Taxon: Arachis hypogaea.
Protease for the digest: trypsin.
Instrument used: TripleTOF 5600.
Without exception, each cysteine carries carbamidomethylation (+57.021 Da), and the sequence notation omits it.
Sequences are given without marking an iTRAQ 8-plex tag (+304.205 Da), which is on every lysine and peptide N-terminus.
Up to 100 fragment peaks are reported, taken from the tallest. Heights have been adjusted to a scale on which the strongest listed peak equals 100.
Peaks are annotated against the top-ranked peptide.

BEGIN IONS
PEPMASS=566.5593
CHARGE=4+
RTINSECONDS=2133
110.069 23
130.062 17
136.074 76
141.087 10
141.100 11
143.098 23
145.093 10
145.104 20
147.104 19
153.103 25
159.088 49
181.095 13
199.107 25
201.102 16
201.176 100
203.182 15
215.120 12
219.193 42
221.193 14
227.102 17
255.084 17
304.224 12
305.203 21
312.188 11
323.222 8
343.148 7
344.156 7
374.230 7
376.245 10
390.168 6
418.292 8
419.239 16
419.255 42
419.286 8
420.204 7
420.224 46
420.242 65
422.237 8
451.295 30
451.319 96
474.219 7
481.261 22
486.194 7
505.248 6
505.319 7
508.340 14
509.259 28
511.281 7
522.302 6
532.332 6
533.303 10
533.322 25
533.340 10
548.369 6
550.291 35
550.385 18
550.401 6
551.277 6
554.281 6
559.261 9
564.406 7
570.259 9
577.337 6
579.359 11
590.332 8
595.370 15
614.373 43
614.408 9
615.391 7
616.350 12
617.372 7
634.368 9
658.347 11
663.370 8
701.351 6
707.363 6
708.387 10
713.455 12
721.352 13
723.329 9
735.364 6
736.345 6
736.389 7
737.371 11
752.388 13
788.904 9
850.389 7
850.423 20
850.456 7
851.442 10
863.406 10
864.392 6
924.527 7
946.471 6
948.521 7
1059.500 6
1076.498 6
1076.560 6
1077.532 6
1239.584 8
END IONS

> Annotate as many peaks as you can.
136.07: immonium Y
390.17: internal PEY
419.26: b1
451.32: y1
522.30: a2
550.29: b2
614.37: y2
701.35: internal PEYPTL
708.39: a3
713.46: y3
736.39: b3
850.42: b4
1059.50: b6-NH3
1076.50: b6
1239.58: b7

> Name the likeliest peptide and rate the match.
1) NMWNPEYPTLVYK (0.99)

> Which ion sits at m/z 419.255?
mz=419.255; ion=b1; description=the first residue (N), charge 1+

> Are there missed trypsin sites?
There are none.

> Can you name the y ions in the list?
y1, y2 and y3.

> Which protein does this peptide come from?
Malic enzyme (Ahy_A02g010012, A0A445EIS2), residues 608 to 620 (shared; other genes: 1).